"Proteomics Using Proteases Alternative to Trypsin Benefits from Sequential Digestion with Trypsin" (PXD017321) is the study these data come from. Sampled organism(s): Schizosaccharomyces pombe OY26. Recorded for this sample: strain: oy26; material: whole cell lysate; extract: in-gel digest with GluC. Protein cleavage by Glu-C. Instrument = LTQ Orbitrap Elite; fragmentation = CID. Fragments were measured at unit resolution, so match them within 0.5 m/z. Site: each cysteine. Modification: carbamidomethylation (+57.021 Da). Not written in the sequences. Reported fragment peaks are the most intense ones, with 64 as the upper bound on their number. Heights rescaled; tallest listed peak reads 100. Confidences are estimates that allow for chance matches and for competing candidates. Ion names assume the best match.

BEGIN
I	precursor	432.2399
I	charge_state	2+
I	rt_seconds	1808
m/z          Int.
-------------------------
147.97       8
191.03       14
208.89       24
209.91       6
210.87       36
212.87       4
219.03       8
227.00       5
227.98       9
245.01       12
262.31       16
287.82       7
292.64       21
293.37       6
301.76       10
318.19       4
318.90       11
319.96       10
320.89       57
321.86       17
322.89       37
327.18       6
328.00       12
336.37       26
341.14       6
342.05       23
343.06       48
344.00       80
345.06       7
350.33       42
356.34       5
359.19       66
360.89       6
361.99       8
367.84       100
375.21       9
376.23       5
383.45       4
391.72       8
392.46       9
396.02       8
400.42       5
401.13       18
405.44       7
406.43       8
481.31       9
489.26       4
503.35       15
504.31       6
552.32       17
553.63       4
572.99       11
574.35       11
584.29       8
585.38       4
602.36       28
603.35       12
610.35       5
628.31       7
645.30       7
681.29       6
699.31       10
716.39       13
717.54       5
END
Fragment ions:
* 147.97 = y1 +E
* 489.26 = y4 +KVN
* 645.30 = y5 +R
* 219.03 = b2 +FA
* 375.21 = b3 +R
* 503.35 = b4 +K
* 602.36 = b5 +V
* 628.31 = y5-17
* 584.29 = b5-18
* 191.03 = a2
* 574.35 = a5
* 359.19 = y6^2+ or b6^2+
* 699.31 = b6-17 or y6-17
* 716.39 = y6 or b6
* 504.31 = b4 M+1
* 603.35 = b5 M+1
Possible peptides:
- FARKVNE (confidence 0.99)
Modified residues: none
Error: -1.0 ppm
Matched intensity: 22%
Bonds covered: 5 of 6
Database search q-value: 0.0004
Protein: Pyruvate carboxylase (pyr1, Q9UUE1)
Location: 125-131
Observed mass: 862.465 Da
Order taken from the database: F1-A2